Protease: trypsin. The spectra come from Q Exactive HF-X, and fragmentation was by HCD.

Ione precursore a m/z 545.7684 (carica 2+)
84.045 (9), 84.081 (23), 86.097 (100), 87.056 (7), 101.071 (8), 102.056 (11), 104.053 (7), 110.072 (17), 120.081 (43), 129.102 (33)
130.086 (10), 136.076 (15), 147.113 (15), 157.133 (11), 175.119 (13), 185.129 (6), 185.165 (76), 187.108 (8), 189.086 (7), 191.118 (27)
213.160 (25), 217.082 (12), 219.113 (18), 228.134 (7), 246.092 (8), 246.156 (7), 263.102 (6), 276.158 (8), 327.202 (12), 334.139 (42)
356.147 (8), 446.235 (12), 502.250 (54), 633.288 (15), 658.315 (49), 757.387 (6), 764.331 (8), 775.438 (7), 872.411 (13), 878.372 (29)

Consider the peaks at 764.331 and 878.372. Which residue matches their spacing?
The separation is 114.041, consistent with asparagine (N) at residue mass 114.043.

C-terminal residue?
Lysine (K).

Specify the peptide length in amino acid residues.
9 residues.

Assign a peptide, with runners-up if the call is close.
VLNMMPEEK
Est. probability: 99%
Alternatives: none close

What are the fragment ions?
84.045 → E-H2O immonium
84.081 → K-NH3 immonium
86.097 → L/I immonium
87.056 → N immonium
102.056 → E immonium
104.053 → M immonium
129.102 → y1-H2O
130.086 → y1-NH3
147.113 → y1
185.165 → a2
213.160 → b2
228.134 → int LN
246.092 → int NM
276.158 → y2
327.202 → b3
356.147 → int PEE
502.250 → y4
633.288 → y5
764.331 → y6
878.372 → y7

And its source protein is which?
Tudor-interacting repair regulator protein (NUDT16L1, Q9BRJ7), residues 179 to 187.